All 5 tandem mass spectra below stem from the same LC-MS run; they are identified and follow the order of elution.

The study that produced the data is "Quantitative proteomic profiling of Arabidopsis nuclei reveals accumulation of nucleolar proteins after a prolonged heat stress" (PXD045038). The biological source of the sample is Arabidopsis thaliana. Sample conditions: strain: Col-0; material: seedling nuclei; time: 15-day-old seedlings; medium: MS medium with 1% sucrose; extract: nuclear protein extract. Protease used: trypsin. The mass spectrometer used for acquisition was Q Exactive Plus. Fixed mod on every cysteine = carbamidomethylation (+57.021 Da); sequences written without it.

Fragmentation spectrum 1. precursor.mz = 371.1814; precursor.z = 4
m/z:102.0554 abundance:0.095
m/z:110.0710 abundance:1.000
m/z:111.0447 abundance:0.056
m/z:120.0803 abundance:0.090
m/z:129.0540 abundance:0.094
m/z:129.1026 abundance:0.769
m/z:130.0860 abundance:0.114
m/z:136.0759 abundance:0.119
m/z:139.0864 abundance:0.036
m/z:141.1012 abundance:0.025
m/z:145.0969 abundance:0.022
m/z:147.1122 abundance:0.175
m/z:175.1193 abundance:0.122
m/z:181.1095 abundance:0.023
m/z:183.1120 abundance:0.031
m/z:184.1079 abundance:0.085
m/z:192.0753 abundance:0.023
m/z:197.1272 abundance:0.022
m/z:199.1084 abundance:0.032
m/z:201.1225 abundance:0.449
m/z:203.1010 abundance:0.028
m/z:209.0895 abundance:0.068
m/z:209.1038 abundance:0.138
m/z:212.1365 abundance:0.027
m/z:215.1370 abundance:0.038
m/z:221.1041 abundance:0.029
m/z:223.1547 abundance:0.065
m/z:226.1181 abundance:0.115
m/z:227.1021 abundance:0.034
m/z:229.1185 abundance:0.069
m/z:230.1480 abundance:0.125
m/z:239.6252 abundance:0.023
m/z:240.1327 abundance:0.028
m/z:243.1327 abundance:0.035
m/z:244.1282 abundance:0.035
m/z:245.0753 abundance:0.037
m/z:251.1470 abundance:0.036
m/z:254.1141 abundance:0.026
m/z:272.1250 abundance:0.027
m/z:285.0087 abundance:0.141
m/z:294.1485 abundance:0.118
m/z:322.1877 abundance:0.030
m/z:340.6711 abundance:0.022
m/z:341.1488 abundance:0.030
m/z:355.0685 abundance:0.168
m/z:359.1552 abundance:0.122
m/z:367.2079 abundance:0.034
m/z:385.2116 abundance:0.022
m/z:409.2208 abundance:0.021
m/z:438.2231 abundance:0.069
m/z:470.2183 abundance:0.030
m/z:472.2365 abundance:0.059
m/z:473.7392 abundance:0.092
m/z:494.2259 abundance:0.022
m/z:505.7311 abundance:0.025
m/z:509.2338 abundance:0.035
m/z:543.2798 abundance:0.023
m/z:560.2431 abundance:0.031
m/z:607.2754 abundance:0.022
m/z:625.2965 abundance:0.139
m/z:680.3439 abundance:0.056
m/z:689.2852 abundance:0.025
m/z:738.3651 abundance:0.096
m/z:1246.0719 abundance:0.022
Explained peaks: 102.0554 imm E | 110.0710 imm H | 129.1026 y1-H2O | 130.0860 y1-NH3 | 147.1122 y1 | 226.1181 b2-H2O | 227.1021 b2-NH3 | 230.1480 y2-CH4SO | 244.1282 b2 | 294.1485 y2 | 322.1877 internal LAH | 340.6711 b6++ | 341.1488 b3-H2O | 359.1552 b3 | 367.2079 y3-CH4SO | 438.2231 y7-CH4SO++ | 470.2183 y7++ | 472.2365 b4 | 473.7392 y8-CH4SO++ | 505.7311 y8++ | 509.2338 internal HIEE | 543.2798 b5 | 560.2431 y4 | 680.3439 b6 | 689.2852 y5
Interpretation: DKDLAHIEEHM(ox)K (confidence 0.99)
Precursor mass error: -1.0 ppm

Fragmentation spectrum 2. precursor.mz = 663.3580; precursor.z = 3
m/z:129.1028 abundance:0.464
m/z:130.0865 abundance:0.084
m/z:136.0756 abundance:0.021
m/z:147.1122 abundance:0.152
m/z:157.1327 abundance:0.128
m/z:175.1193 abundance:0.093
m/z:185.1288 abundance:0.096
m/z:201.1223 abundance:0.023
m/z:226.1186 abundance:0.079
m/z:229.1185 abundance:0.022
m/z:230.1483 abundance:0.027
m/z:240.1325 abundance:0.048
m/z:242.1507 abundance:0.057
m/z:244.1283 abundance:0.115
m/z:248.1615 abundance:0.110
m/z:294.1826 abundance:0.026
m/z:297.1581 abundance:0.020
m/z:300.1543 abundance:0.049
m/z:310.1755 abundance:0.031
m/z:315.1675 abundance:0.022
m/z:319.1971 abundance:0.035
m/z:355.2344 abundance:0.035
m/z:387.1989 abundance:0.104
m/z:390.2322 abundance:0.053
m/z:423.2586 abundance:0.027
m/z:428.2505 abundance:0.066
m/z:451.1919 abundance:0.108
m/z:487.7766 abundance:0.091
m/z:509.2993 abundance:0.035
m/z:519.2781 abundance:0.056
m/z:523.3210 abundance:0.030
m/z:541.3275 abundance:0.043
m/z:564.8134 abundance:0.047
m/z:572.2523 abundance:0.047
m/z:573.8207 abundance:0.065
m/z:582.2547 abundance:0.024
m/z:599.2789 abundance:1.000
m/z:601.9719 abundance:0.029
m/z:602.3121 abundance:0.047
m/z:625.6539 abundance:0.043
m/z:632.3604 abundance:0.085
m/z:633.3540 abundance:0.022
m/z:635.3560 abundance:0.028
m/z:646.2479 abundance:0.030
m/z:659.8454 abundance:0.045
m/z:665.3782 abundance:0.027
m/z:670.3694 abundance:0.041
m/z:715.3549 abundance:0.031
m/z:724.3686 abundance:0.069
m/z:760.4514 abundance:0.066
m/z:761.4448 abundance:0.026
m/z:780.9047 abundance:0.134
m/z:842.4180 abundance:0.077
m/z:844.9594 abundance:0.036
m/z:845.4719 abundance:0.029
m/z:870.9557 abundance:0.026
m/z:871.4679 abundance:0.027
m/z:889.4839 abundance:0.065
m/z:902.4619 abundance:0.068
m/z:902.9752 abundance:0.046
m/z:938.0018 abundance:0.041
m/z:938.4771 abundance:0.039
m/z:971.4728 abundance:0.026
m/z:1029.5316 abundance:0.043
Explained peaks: 129.1028 y1-H2O | 130.0865 y1-NH3 | 136.0756 imm Y | 147.1122 y1 | 201.1223 b2 | 230.1483 a3 | 240.1325 b3-H2O | 390.2322 y4 | 428.2505 b5 | 602.3121 b7 | 632.3604 y6 | 780.9047 y14++
Interpretation: SLGLGSSFKTKYSELGSVK (confidence 0.90)
Precursor mass error: -5.2 ppm

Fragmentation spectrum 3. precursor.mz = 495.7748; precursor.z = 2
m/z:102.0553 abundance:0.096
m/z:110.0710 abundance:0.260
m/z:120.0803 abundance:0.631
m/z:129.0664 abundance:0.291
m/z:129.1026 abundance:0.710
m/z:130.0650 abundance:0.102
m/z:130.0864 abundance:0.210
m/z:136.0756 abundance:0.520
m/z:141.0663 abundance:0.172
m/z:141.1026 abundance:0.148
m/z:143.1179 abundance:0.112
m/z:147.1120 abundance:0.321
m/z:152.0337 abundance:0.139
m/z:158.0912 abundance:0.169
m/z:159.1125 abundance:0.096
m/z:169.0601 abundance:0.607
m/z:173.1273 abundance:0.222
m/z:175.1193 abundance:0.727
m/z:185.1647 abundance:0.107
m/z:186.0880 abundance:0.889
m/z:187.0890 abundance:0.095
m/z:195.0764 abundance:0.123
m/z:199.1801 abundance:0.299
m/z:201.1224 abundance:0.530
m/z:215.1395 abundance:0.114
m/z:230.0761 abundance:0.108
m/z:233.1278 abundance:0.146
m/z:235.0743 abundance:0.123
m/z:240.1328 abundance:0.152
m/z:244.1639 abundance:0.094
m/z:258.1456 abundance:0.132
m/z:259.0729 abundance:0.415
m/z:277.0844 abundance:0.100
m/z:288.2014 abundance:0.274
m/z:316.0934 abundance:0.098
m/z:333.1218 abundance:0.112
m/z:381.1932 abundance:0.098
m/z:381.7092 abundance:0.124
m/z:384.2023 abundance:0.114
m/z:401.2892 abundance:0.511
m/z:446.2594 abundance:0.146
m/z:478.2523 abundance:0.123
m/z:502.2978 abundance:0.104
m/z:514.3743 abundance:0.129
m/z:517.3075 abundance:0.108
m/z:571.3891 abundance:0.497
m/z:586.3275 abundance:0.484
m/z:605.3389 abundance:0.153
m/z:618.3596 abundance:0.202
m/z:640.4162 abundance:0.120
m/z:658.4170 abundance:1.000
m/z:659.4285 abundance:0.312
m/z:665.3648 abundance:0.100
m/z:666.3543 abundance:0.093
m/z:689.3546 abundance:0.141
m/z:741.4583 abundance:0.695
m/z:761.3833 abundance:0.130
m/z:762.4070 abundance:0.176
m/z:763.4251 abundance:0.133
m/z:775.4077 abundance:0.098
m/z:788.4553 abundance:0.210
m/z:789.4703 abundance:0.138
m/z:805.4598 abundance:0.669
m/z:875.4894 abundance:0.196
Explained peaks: 158.0912 a2 | 169.0601 b2-NH3 | 175.1193 y1 | 186.0880 b2 | 187.0890 b2 isotope | 288.2014 y2 | 316.0934 b3-NH3 | 333.1218 b3 | 401.2892 y3 | 514.3743 y4 | 571.3891 y5 | 640.4162 y6-H2O | 658.4170 y6 | 741.4583 y7-CH4SO | 805.4598 y7
Interpretation: GQM(ox)SGILLR (confidence 0.99)
Precursor mass error: +2.3 ppm
Further peaks fit a co-eluting peptide: ISGLTAVATR (2+, m/z 494.79): 201.1224 b2 | 258.1456 b3 | 517.3075 y5 | 618.3596 y6 | 875.4894 y9

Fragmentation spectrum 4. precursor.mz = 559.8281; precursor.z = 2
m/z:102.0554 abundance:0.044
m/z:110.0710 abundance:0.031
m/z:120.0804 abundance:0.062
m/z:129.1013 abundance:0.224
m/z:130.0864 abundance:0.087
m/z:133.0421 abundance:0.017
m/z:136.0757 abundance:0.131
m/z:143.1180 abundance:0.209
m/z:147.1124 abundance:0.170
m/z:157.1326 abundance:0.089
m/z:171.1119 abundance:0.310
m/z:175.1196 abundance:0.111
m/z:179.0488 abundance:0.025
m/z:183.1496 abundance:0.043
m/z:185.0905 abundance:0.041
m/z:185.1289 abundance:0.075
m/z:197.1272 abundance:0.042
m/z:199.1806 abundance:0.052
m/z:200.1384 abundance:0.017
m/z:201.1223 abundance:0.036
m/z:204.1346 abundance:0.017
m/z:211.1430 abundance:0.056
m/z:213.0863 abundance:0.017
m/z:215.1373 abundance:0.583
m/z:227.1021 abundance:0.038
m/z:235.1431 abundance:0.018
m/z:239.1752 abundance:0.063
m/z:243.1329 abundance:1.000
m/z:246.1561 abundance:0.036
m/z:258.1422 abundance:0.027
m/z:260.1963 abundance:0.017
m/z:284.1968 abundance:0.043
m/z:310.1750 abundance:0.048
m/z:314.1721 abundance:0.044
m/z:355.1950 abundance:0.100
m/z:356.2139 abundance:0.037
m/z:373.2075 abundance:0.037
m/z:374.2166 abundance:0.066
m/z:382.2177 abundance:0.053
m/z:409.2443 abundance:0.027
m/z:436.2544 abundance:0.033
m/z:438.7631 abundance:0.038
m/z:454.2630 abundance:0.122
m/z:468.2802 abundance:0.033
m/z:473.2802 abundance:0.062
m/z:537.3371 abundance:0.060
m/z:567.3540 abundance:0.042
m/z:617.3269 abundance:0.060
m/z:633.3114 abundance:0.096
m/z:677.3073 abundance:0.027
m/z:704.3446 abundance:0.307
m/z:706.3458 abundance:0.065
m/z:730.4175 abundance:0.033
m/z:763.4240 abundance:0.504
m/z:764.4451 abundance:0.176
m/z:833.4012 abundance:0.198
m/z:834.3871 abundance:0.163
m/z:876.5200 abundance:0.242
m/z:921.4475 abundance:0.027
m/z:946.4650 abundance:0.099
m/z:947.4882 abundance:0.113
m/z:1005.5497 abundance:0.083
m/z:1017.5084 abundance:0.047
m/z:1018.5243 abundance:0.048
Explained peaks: 102.0554 imm E | 129.1013 y1-H2O | 130.0864 y1-NH3 | 136.0757 imm Y | 147.1124 y1 | 183.1496 internal LP-CO | 211.1430 internal LP | 215.1373 a2 | 227.1021 internal PE | 243.1329 b2 | 258.1422 internal EK | 310.1750 y2 | 355.1950 internal PEK | 356.2139 b3 | 382.2177 y6++ | 409.2443 y3 | 438.7631 y7++ | 454.2630 internal PEKV | 468.2802 internal LPEK | 537.3371 y4 | 617.3269 internal PEKVY | 763.4240 y6 | 876.5200 y7 | 1005.5497 y8
Interpretation: IELPEKVYK (confidence 0.99)
Precursor mass error: +3.0 ppm
Further peaks fit a co-eluting peptide: VALEACVQAR (2+, m/z 558.80): 171.1119 b2 | 175.1196 y1 | 246.1561 y2 | 284.1968 b3 | 473.2802 y4 | 633.3114 y5 | 704.3446 y6 | 1017.5084 y9

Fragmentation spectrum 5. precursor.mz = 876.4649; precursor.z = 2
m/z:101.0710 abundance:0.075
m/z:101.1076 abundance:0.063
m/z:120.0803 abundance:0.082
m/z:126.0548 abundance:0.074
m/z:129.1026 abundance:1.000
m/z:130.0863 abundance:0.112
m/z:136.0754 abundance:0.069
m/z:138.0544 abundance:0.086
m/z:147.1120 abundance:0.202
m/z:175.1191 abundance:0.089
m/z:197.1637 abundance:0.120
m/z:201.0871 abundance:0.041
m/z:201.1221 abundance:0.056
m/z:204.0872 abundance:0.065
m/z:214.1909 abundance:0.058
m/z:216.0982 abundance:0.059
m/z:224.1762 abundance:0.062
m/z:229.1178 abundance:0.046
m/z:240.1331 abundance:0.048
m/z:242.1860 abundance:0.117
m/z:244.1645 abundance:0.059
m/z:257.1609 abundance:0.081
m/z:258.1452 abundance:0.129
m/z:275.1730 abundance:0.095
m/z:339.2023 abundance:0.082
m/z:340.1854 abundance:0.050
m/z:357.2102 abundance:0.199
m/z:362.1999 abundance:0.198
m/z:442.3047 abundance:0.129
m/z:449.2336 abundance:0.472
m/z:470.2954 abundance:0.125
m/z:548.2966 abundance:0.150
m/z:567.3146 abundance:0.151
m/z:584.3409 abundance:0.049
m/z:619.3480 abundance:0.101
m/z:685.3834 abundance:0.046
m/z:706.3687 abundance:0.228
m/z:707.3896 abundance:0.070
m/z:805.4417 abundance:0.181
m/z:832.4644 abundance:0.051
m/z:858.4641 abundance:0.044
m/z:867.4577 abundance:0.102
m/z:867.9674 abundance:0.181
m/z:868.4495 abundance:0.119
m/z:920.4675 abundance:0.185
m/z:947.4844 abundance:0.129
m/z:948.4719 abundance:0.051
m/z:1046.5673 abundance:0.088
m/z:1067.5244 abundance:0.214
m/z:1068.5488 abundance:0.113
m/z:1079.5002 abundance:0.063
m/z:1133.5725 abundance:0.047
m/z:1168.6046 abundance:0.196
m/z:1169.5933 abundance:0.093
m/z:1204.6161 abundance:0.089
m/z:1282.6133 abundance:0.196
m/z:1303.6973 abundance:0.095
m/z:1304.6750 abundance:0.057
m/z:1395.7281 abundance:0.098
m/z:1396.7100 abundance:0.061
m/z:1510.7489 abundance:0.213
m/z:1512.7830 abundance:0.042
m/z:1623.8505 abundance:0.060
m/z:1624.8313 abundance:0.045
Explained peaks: 101.0710 imm Q | 101.1076 a1 | 120.0803 imm F | 129.1026 y1-H2O | 130.0863 y1-NH3 | 147.1120 y1 | 201.1221 internal ID-CO | 214.1909 a2 | 216.0982 internal NT | 224.1762 b2-H2O | 229.1178 internal ID | 242.1860 b2 | 257.1609 y2-H2O | 258.1452 y2-NH3 | 275.1730 y2 | 339.2023 b3-H2O | 340.1854 b3-NH3 | 357.2102 b3 | 362.1999 y3 | 442.3047 a4 | 449.2336 y4 | 470.2954 b4 | 548.2966 y5 | 567.3146 b5-NH3 | 584.3409 b5 | 619.3480 y6 | 685.3834 b6 | 706.3687 y7 | 805.4417 y8 | 832.4644 b7 | 867.4577 p-H2O++ | 920.4675 y9 | 947.4844 b8 | 1046.5673 b9 | 1067.5244 y10 | 1133.5725 b10 | 1168.6046 y11 | 1204.6161 b11 | 1282.6133 y12 | 1303.6973 b12 | 1395.7281 y13 | 1510.7489 y14 | 1623.8505 y15
Interpretation: KIDLNTFDVSAVSSQK (confidence 0.99)
Precursor mass error: +2.9 ppm